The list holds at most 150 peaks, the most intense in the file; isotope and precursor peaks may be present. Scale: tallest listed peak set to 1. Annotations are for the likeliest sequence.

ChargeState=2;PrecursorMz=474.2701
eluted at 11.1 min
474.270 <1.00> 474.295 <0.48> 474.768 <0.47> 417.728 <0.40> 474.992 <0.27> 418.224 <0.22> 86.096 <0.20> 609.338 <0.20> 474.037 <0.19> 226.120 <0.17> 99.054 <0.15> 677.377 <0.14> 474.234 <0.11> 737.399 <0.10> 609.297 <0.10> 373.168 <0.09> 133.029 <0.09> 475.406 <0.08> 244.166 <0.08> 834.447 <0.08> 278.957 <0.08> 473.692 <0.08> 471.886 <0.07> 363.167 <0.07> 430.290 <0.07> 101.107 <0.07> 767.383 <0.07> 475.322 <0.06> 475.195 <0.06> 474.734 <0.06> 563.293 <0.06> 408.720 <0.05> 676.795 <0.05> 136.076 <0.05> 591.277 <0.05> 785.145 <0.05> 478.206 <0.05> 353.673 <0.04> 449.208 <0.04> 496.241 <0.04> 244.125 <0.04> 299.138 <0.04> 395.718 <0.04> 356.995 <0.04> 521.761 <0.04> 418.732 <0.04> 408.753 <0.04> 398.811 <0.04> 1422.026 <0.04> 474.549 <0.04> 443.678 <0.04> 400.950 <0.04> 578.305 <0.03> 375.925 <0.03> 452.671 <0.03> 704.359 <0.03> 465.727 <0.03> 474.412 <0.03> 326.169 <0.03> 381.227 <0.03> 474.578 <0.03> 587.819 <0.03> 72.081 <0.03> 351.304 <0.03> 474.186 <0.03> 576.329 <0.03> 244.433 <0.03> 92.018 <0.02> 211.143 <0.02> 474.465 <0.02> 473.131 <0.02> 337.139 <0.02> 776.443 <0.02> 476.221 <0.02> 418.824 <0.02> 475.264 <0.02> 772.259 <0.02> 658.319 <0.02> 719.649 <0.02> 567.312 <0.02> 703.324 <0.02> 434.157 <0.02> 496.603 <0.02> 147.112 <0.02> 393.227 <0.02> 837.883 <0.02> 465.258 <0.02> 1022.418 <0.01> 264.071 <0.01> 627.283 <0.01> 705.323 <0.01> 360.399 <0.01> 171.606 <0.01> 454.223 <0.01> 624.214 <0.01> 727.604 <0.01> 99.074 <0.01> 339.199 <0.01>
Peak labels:
- 147.112: y1+ +K
- 244.166: y2+ +P
- 381.227: y3+ +H
- 609.338: y5+ +LD
- 737.399: y6+ +Q
- 834.447: y7+ +P
- 417.728: y7++
- 211.143: b2+ +LP
- 339.199: b3+ +Q
- 567.312: b5+ +LD
- 704.359: b6+ +H
- 408.720: y7-H2O++
- 465.258: parent-H2O++
- 474.270: parent++
- 86.096: L/I immonium
- 101.107: K immonium
Proposed peptide: LPQLDHPK
ID confidence: 0.95
Molecular formula: C43H70N12O12
Intensity explained: 32%
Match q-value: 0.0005
Precursor neutral mass: 946.526 Da
Order taken from the database: L4-D5

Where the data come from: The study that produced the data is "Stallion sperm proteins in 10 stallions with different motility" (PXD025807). The sample analysed here came from Equus caballus. The peptides result from digestion with trypsin. Ion dissociation was performed by CID.